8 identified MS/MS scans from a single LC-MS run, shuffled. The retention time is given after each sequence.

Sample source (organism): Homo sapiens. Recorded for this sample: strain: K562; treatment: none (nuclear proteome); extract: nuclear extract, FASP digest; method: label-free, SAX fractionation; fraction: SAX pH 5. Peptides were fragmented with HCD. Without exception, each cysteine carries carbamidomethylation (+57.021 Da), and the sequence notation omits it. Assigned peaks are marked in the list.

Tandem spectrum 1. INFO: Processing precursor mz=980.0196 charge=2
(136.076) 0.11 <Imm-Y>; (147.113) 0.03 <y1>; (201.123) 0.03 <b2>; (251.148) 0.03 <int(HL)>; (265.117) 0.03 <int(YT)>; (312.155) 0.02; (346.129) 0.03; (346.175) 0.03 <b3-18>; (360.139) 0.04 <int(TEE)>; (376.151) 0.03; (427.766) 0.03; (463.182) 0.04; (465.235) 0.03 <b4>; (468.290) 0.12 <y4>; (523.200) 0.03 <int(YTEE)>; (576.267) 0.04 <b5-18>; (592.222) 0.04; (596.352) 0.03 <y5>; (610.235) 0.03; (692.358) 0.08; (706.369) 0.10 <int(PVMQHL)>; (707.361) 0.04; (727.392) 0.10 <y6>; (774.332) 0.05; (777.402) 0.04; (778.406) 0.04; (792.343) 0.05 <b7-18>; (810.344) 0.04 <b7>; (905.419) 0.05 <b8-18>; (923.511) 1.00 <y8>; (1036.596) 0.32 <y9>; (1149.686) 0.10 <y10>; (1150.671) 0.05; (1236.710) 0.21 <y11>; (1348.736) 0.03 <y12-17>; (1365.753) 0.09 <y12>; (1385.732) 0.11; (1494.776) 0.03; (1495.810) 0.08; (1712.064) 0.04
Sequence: LSYTEESLLPVMQHLAK (99%)
Retention time: 160.2 min

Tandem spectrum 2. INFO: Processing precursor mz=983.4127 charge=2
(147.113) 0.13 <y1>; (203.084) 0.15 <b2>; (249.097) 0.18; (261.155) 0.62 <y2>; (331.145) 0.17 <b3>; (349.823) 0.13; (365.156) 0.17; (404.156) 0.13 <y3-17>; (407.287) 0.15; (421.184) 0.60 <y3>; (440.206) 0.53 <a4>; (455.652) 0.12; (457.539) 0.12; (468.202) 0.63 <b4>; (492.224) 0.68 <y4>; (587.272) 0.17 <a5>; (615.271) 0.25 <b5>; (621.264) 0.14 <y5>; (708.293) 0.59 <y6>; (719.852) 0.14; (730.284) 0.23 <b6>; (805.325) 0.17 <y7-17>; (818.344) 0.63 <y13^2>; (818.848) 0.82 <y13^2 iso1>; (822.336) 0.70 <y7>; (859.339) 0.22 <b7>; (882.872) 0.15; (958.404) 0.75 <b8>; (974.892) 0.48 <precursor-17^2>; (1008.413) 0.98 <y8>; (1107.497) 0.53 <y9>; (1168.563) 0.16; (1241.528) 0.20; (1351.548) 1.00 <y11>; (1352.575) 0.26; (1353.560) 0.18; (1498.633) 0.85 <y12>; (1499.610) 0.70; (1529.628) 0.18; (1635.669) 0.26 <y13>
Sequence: MAQHFDEVWNSEACNK (99%)
Retention time: 66.0 min

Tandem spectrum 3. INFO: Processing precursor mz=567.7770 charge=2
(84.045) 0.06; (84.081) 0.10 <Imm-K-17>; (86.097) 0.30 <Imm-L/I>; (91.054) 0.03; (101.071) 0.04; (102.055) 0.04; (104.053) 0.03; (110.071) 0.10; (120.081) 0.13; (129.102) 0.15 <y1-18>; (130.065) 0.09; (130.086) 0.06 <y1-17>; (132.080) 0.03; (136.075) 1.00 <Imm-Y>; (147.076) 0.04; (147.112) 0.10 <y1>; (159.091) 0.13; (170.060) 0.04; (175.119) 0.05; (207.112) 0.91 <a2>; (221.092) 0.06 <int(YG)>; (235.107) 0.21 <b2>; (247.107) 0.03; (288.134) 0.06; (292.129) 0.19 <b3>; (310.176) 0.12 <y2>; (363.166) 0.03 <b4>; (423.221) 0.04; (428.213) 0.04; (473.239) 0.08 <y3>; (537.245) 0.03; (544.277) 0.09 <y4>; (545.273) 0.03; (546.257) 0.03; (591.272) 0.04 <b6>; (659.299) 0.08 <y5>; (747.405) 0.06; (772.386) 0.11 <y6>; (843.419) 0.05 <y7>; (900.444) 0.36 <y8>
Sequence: AYGALDAYYK (99%)
Retention time: 66.0 min

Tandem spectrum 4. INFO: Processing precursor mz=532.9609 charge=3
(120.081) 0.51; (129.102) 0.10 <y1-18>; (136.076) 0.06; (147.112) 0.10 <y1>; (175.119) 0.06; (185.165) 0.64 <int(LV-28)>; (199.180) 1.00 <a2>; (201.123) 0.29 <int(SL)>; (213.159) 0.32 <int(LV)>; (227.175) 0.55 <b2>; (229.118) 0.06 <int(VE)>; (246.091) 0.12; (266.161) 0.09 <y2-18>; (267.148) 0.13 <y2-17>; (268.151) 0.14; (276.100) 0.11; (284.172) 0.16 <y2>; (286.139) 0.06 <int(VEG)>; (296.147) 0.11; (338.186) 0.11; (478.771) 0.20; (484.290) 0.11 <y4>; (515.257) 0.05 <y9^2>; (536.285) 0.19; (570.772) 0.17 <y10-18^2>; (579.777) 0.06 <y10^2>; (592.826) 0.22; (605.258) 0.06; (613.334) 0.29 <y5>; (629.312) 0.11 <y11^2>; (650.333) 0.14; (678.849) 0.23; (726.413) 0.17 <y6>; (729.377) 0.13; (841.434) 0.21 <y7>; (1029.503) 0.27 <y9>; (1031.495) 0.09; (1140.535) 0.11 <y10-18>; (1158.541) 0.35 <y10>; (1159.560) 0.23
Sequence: LILVEGMDIESLHK (99%)
Retention time: 137.2 min

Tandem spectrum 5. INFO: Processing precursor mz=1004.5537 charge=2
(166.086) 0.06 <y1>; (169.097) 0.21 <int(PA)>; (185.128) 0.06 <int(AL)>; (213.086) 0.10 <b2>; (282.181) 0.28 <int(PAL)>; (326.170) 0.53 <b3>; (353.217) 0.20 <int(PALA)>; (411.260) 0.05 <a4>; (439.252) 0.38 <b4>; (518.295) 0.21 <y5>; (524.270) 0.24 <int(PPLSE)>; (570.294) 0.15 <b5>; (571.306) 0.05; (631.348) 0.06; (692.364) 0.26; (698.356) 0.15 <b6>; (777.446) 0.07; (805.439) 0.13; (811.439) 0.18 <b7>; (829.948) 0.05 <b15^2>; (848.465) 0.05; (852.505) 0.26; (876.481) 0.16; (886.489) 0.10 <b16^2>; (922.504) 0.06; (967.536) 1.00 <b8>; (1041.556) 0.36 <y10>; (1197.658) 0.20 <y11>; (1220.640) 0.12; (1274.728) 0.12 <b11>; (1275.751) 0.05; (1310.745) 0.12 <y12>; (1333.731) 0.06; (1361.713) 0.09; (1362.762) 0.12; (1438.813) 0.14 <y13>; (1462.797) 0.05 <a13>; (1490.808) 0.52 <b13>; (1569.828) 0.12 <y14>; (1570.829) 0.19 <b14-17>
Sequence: DPLLMQLRPPLSEPALAF (99%)
Retention time: 222.5 min

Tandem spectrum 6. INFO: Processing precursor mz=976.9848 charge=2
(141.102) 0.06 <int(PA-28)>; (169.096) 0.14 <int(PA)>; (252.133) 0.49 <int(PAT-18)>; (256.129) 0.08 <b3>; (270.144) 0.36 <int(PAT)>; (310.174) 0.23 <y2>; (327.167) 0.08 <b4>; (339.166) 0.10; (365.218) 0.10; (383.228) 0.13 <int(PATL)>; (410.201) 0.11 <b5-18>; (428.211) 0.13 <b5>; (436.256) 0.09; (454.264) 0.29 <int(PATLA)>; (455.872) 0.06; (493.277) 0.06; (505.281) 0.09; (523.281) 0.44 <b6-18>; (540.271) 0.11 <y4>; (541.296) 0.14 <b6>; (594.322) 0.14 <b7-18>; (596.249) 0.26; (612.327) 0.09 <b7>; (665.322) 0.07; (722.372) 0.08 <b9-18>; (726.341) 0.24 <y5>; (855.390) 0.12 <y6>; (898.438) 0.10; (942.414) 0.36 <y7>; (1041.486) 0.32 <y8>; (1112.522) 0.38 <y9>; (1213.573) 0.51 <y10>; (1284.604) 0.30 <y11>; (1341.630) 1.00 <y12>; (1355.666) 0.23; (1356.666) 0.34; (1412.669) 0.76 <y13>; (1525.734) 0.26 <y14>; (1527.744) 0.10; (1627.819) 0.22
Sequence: ASPATLAGATAVSEWTEYK (99%)
Retention time: 144.3 min

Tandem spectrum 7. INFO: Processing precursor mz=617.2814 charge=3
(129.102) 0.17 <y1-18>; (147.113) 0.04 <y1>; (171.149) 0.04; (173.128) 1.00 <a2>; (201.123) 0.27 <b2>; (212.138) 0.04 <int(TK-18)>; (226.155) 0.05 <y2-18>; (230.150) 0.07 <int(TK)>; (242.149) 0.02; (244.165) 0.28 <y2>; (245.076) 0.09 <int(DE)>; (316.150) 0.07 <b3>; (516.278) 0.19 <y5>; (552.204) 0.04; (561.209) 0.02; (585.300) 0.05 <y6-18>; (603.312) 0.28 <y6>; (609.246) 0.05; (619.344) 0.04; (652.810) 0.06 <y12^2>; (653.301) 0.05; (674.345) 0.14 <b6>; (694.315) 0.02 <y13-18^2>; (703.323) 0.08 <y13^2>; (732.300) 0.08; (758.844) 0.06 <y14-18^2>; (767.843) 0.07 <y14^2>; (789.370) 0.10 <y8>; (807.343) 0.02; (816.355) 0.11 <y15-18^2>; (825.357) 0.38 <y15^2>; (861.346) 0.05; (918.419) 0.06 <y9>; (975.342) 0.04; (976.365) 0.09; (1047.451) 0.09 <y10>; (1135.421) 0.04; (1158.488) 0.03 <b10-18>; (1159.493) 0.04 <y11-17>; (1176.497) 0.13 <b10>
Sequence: SLDETKEEEDASGSQPK (99%)
Retention time: 14.6 min

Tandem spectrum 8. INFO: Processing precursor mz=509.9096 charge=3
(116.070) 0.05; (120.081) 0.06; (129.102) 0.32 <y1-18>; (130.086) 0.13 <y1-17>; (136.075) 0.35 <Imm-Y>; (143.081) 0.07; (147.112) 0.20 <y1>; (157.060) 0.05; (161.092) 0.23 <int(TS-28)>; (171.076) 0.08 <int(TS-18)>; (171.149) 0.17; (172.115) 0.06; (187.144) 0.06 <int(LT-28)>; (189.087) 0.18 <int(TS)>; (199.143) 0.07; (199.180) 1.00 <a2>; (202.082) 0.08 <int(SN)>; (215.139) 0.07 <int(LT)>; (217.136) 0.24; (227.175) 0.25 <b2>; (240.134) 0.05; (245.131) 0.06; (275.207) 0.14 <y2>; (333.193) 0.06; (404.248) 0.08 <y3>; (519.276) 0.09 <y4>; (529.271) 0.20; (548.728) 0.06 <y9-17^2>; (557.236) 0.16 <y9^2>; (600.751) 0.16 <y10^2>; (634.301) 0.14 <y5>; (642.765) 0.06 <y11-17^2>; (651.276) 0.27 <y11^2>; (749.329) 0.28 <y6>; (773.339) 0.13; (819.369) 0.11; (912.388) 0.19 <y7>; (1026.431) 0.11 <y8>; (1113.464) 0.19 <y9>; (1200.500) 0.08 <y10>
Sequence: LLTSSNYDDDEKK (99%)
Retention time: 18.0 min